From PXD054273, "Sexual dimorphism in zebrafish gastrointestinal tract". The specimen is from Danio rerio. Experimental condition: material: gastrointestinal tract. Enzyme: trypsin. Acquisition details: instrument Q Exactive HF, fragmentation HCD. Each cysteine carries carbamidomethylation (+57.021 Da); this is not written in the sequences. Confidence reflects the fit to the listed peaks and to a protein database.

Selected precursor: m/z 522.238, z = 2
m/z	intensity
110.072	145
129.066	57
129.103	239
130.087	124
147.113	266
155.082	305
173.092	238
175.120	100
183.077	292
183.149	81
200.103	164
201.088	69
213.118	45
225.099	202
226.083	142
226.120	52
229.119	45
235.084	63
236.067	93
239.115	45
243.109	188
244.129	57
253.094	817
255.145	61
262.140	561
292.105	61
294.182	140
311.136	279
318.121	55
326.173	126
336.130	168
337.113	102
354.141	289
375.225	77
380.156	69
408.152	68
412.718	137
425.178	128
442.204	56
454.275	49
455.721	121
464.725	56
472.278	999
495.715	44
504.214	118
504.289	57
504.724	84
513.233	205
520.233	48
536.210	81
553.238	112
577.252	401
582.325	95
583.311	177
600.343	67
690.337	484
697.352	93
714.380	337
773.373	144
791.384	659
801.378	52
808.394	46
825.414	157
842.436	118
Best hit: DHTLGGQCR (99%)
Molecular formula: C40H66N16O15S
Monoisotopic mass: 1042.4614 Da
Share of listed intensity explained: 38%
Bonds covered: 6 of 8
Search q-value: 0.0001
Neutral mass: 1042.461 Da
Order not shown by the fragments: G6-C8
Ions assigned: 175.120 [y1] | 520.233 [y4] | 577.252 [y5] | 690.337 [y6] | 791.384 [y7] | 464.725 [y8^2] | 253.094 [b2] | 354.141 [b3] | 318.121 [y2-NH3] | 773.373 [y7-H2O] | 455.721 [y8-H2O^2] | 235.084 [b2-H2O] | 336.130 [b3-H2O] | 225.099 [a2] | 513.233 [precursor-H2O^2] | 243.109 [internal GGQ] | 110.072 [immonium H]
Probable second peptide in the scan: EAQNQPIDK (2+, m/z 521.76): 147.113 [y1] | 201.088 [b2] | 262.140 [y2] | 375.225 [y3] | 472.278 [y4] | 714.380 [y6] | 842.436 [y7]